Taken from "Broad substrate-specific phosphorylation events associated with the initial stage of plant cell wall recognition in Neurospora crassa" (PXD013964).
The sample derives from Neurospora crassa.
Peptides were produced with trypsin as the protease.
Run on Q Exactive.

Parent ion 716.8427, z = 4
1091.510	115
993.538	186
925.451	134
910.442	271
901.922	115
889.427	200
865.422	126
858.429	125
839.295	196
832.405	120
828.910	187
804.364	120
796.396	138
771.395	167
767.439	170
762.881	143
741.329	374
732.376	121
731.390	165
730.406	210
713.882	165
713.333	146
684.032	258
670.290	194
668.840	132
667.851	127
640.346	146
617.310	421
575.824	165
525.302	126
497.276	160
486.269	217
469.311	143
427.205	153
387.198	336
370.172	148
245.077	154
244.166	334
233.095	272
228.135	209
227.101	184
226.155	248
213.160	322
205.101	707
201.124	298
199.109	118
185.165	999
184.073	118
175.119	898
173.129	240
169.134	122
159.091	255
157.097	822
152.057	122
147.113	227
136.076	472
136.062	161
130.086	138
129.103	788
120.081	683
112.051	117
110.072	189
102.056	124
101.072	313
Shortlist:
* LVEDLEEENKLAFQDPESAAS(ph)PKPK, probability 0.75
* LVEDLEEENKLAFQDPES(ph)AASPKPK, probability 0.15
Protein: Rho-GTPase-activating protein 8 (NCU09537, Q7S2C4)
Species: Neurospora crassa
Matched peaks, taking the likeliest candidate: 185.165 (a2), 129.103 (y1-H2O), 120.081 (immonium F), 741.329 (y13(2+)), 244.166 (y2), 213.160 (b2), 101.072 (immonium Q), 226.155 (y2-H2O), 147.113 (y1), 993.538 (y10-H3PO4), 767.439 (y8-H3PO4), 497.276 (y10-H3PO4(2+)), 469.311 (y4), 130.086 (y1-NH3), 865.422 (y8), 102.056 (immonium E), 1091.510 (y10)